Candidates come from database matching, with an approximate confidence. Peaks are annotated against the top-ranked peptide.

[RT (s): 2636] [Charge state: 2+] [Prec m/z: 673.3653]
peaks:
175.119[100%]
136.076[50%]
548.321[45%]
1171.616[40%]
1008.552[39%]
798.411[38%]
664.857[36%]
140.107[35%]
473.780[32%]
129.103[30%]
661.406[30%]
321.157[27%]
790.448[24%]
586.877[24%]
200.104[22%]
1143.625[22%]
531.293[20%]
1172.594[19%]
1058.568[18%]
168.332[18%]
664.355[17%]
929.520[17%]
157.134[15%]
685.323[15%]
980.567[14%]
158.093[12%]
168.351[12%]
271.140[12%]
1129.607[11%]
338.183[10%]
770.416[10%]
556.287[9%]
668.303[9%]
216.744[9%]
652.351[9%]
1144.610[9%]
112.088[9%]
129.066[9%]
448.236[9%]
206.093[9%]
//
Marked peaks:
| m/z | ion |
|---|---|
| 175.119 | y1 |
| 338.183 | y2 |
| 548.321 | y4 |
| 661.406 | y5 |
| 790.448 | y6 |
| 473.780 | y7++ |
| 129.066 | b2 |
| 200.104 | b3 |
| 271.140 | b4 |
| 556.287 | b6 |
| 685.323 | b7 |
| 798.411 | b8 |
| 448.236 | b9++ |
| 1008.552 | b10 |
| 1171.616 | b11 |
| 158.093 | y1-NH3 |
| 321.157 | y2-NH3 |
| 531.293 | y4-NH3 |
| 929.520 | y7-NH3 |
| 1058.568 | y8-NH3 |
| 1129.607 | y9-NH3 |
| 668.303 | b7-NH3 |
| 770.416 | a8 |
| 1143.625 | a11 |
| 664.355 | parent-H2O++ |
| 664.857 | parent-NH3++ |
| 112.088 | immonium R-NH3 |
| 136.076 | immonium Y |
Ranking: {"AGAAERELPLYR": "near certain, 99%"}
Monoisotopic mass: 1344.7150 Da
Precursor mass error: +0.8 ppm
Bond coverage: 10 of 11
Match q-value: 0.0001
Protein: Gamma-enolase (ENO2, P09104)
Protein positions: 121-132
Order taken from the database: A1-G2

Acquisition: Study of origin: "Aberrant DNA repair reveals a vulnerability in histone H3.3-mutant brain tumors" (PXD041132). Species: Homo sapiens. Total extracts run on SDS-PAGE; histone and SNAP-H3.3 bands excised, propionylated, trypsin digested, C8 StageTip cleaned; C18 nanoLC 50-min gradient, Q Exactive HF DDA top10. Experimental condition: strain: U2OS; material: cells (histone gel bands from total extract). The protease here was trypsin. Recorded with HCD fragmentation (instrument: Q Exactive HF).